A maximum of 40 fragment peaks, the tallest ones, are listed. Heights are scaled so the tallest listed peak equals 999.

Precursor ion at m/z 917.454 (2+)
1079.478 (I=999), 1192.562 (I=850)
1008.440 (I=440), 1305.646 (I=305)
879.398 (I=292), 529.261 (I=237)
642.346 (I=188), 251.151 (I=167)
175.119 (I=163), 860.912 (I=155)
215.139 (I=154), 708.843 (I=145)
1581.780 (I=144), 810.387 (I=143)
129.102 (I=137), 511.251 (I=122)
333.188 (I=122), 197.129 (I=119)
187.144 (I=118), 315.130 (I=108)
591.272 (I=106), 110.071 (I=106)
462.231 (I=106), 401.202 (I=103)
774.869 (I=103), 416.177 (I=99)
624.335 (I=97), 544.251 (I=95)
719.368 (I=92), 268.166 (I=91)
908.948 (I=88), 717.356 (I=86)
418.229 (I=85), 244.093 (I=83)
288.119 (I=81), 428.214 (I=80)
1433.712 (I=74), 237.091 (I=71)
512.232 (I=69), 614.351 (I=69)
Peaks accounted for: 175.119 (y1), 333.188 (y3), 462.231 (y4), 591.272 (y5), 719.368 (y6), 879.398 (y7), 1008.440 (y8), 1079.478 (y9), 1192.562 (y10), 1305.646 (y11), 1433.712 (y12), 717.356 (y12++), 774.869 (y13++), 810.387 (y14++), 860.912 (y15++), 215.139 (b2), 401.202 (b4), 529.261 (b5), 642.346 (b6), 708.843 (y12-NH3++), 197.129 (b2-H2O), 268.166 (b3-H2O), 511.251 (b5-H2O), 512.232 (b5-NH3), 624.335 (b6-H2O), 187.144 (a2), 614.351 (a6), 908.948 (prec-NH3++), 244.093 (DQ internal), 288.119 (TAD internal), 315.130 (ADQ internal), 416.177 (TADQ internal), 428.214 (ADQL internal)
Peptide: ITADQLLAEC(cam)KEEASR (firm)
Molecular formula: C75H128N22O29S
Explained intensity: 88%
Bond coverage: 14 of 15
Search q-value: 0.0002
Precursor neutral mass: 1832.893 Da
Order not fixed by the main ion series: A14-S15

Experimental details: Peptides were generated by digestion with trypsin. The instrument was Orbitrap Exploris 480, and the fragmentation method was HCD.